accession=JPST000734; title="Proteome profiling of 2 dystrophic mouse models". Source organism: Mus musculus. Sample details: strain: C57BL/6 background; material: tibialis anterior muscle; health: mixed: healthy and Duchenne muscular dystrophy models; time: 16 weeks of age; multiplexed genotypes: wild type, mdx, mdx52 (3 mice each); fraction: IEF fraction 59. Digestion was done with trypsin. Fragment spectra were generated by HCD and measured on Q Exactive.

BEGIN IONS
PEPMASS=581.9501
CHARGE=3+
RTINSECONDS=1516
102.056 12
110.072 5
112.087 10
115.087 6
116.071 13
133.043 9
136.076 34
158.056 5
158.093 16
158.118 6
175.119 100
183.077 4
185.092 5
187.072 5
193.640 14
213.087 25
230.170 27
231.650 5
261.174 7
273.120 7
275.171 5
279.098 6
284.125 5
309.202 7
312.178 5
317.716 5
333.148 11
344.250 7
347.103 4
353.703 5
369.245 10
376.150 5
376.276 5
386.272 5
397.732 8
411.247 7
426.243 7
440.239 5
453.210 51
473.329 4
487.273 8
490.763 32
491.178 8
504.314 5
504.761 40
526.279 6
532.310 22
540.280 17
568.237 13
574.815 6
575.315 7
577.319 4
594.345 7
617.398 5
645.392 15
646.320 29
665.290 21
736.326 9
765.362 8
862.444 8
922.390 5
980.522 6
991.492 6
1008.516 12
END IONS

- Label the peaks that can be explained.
  175.119  y1 +R
453.210  y3 +YD
568.237  y4 +D
665.290  y5 +P
333.148  y5++
736.326  y6 +A
922.390  y8 +GE
386.272  b1 +[TMT6plex]-R
193.640  b1++
275.171  b2++ +Y
440.239  b5++ +IC[Carbamidomethyl]G
1008.516  b6 +E
504.761  b6++
540.280  b7++ +A
646.320  b9++ +PD
158.093  y1-NH3
273.120  y2-NH3
532.310  b2-NH3
645.392  b3-NH3
862.444  b5-NH3
991.492  b6-NH3
980.522  a6
185.092  int. PD-CO
187.072  int. GE
213.087  int. PD
279.098  int. DY
284.125  int. APD
347.103  int. C[Carbamidomethyl]GE
376.150  int. PDY
491.178  int. PDYD
102.056  E immonium
112.087  R-NH3 immonium
133.043  C(cam) immonium
136.076  Y immonium
230.170  cleaved tag

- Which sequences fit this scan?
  {"[TMT6plex]-RYIC[Carbamidomethyl]GEAPDYDR": 0.99}

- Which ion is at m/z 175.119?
  Peak at m/z 175.119, assigned y1: the last residue (R), charge 1+.